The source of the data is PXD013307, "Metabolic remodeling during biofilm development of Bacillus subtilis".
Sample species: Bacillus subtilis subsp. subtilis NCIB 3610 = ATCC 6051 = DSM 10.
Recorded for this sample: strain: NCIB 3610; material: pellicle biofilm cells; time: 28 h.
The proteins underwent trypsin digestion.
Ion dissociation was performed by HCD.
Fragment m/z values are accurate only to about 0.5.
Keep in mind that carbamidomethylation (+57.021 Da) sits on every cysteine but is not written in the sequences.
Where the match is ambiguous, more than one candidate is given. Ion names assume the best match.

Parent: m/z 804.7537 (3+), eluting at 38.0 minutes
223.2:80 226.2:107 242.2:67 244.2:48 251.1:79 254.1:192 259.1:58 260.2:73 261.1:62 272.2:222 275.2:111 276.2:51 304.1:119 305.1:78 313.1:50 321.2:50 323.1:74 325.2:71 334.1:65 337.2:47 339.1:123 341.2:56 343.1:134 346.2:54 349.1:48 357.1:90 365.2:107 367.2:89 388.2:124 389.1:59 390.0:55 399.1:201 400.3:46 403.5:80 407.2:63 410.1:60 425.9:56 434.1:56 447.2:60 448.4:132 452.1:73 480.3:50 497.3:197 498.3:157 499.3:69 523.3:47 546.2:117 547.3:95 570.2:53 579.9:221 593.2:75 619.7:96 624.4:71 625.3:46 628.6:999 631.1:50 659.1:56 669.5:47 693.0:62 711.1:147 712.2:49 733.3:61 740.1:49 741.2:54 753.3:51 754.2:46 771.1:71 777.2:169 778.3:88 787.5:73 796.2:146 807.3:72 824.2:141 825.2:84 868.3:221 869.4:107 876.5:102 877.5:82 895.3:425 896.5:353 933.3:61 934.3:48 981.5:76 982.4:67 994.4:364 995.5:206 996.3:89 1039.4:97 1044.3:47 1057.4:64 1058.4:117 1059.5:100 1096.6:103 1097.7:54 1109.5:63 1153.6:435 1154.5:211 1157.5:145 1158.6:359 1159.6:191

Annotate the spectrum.
275.2 = y2 | 388.2 = y3 | 733.3 = y6 | 367.2 = y6^2+ | 1158.6 = y10 | 628.6 = y11^2+ | 365.2 = b4 | 452.1 = b5 | 711.1 = b8 | 824.2 = b9 | 448.4 = b10^2+ | 994.4 = b11 | 1157.5 = b12 | 434.1 = b5-18 | 895.3 = b10 or y16^2+ | 712.2 = b8 isotope | 825.2 = b9 isotope | 995.5 = b11 isotope | 1159.6 = y10 isotope

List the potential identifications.
1. AGVHSGDSIAVYPPQSLTEDIKK | 99%